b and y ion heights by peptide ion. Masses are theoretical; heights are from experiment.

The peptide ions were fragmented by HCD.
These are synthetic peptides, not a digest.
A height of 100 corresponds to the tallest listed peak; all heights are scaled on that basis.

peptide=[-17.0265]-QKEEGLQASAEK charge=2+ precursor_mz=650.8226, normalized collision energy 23
147.113:43(y1) 240.134:78(b2) 276.155:23(y2)
347.193:26(y3) 369.177:46(b3) 434.225:46(y4)
498.219:65(b4) 505.262:75(y5) 531.259:7(y10²⁺)
555.241:11(b5) 595.307:3(y11²⁺) 633.320:98(y6)
668.325:42(b6) 746.404:21(y7) 796.384:24(b7)
803.426:100(y8) 867.421:18(b8) 932.468:53(y9)
954.453:9(b9) 1025.490:11(b10) 1061.511:49(y10)
1154.532:30(b11)

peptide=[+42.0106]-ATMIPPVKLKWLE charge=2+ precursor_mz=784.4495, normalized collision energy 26
215.103:10(b2) 261.145:3(y2) 346.143:100(b3)
447.224:5(y3) 459.227:42(b4) 506.813:1(y8²⁺)
555.340:72(y9²⁺) 556.280:1(b5) 575.319:2(y4)
611.882:5(y10²⁺) 654.381:6(b11²⁺) 677.402:1(y11²⁺)
688.403:1(y5) 710.923:3(b12²⁺) 727.926:2(y12²⁺)
816.498:2(y6) 993.580:2(b9) 1012.619:5(y8)
1109.672:98(y9) 1121.675:7(b10) 1222.756:3(y10)
1307.754:1(b11)

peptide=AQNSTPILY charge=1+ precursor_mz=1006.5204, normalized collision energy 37
182.081:12(y1) 200.103:100(b2) 295.165:48(y2)
314.146:30(b3) 401.178:5(b4) 408.249:2(y3)
502.226:2(b5) 505.302:14(y4)

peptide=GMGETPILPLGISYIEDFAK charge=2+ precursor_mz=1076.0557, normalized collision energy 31
147.113:10(y1) 189.069:16(b2) 218.150:12(y2)
246.091:14(b3) 365.218:16(y3) 375.133:12(b4)
476.181:20(b5) 480.245:18(y4) 609.288:27(y5)
676.858:6(y12²⁺) 686.318:18(b7) 722.372:18(y6)
733.401:4(y13²⁺) 799.402:22(b8) 885.435:14(y7)
972.467:37(y8) 1085.551:12(y9) 1142.573:24(y10)
1255.657:6(y11) 1352.710:100(y12) 1465.794:16(y13)
1578.878:2(y14) 1675.931:8(y15)

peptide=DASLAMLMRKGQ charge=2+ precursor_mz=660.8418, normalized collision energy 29
147.076:36(y1) 187.071:25(b2) 204.098:7(y2)
274.103:61(b3) 332.193:14(y3) 387.187:21(b4)
432.233:14(y7²⁺) 458.225:36(b5) 467.752:32(y8²⁺)
488.294:18(y4) 524.294:36(y9²⁺) 559.296:7(b10²⁺)
567.810:57(y10²⁺) 587.807:11(b11²⁺) 589.265:11(b6)
603.328:32(y11²⁺) 619.334:50(y5) 702.349:7(b7)
732.419:64(y6) 863.459:89(y7) 934.496:100(y8)
989.491:11(b9) 1047.580:14(y9) 1117.586:7(b10)
1134.612:11(y10) 1174.607:7(b11)

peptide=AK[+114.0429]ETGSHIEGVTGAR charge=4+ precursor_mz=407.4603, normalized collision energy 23
152.092:2(y3²⁺) 175.119:6(y1) 202.616:38(y4²⁺)
246.156:9(y2) 303.178:72(y3) 314.182:9(b2)
404.225:76(y4) 413.196:9(b7²⁺) 442.221:6(b12³⁺)
443.225:4(b3) 469.738:7(b8²⁺) 519.266:3(y14³⁺)
534.259:11(b9²⁺) 542.281:12(y11²⁺) 562.770:100(b10²⁺)
592.805:8(y12²⁺) 612.304:52(b11²⁺) 657.326:6(y13²⁺)
689.358:2(y7) 802.442:2(y8) 825.385:3(b7)
1124.533:2(b10)

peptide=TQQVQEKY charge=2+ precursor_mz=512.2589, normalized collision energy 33
182.081:27(y1) 230.114:100(b2) 310.176:46(y2)
358.172:29(b3) 439.219:27(y3) 457.241:14(b4)
567.277:33(y4) 666.346:39(y5) 714.342:6(b6)
794.404:65(y6) 922.463:4(y7)

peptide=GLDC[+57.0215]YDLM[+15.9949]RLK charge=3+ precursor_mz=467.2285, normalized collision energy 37
147.113:38(y1) 171.113:100(b2) 260.197:20(y2)
286.140:10(b3) 338.712:27(y5²⁺) 396.226:20(y6²⁺)
416.298:50(y3) 477.758:32(y7²⁺) 557.773:30(y8²⁺)
563.333:48(y4) 615.286:38(y9²⁺) 676.417:75(y5)
791.444:92(y6) 954.508:52(y7)

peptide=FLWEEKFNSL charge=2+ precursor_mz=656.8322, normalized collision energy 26
132.102:5(y1) 219.134:15(y2) 261.160:41(b2)
333.177:2(y3) 447.239:10(b3) 480.245:1(y4)
526.756:33(y8²⁺) 547.769:1(b8²⁺) 576.282:5(b4)
583.298:4(y9²⁺) 591.285:4(b9²⁺) 608.340:12(y5)
705.324:4(b5) 737.383:26(y6) 833.419:2(b6)
866.425:43(y7) 980.488:5(b7) 1052.505:100(y8)
1094.531:9(b8) 1165.589:5(y9) 1181.563:4(b9)